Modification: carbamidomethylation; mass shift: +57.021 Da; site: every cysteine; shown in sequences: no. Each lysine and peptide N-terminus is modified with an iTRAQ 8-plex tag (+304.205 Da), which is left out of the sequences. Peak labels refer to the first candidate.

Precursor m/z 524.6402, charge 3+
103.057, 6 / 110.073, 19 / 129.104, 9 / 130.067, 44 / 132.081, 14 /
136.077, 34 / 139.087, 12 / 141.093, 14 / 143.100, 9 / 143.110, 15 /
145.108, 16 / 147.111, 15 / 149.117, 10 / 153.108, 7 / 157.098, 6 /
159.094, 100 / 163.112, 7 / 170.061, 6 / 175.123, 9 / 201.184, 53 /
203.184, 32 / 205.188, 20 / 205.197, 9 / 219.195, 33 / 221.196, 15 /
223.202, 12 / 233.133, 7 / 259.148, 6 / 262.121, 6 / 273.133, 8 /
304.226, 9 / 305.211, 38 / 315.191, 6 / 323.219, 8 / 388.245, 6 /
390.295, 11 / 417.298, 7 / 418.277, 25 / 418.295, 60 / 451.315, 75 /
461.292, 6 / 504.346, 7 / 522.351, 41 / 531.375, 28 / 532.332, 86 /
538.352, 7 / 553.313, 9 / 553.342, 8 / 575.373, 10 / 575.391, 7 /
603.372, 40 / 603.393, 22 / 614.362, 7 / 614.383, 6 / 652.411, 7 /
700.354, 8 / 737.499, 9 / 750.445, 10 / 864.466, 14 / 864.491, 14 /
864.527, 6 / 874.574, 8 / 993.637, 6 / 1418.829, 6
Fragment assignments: y1 = 451.315, y2 = 522.351, b1 = 418.295, b2 = 532.332, b3 = 603.372, b4 = 750.445, b5 = 864.491, a1 = 390.295, a2 = 504.346, a3 = 575.373, imm(W) = 159.094, tag ion = 305.211
Best hit: INAFNWAK
Assignment confidence: 0.99
PTMs: only the fixed ones | Molecular formula: C60[13C]14H114N18[15N]2O17 | Precursor mass error: -5.9 ppm | Explained intensity: 42% | Bond coverage: 7 of 7 | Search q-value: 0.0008 | Order not shown by the fragments: none

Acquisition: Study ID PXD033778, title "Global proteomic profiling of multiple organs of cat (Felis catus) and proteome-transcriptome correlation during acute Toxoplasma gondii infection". In terms of species, the sample is from Felis catus. Experimental condition: time: 7 days post-infection. The proteins had been digested by trypsin. The mass spectrometer was TripleTOF 5600.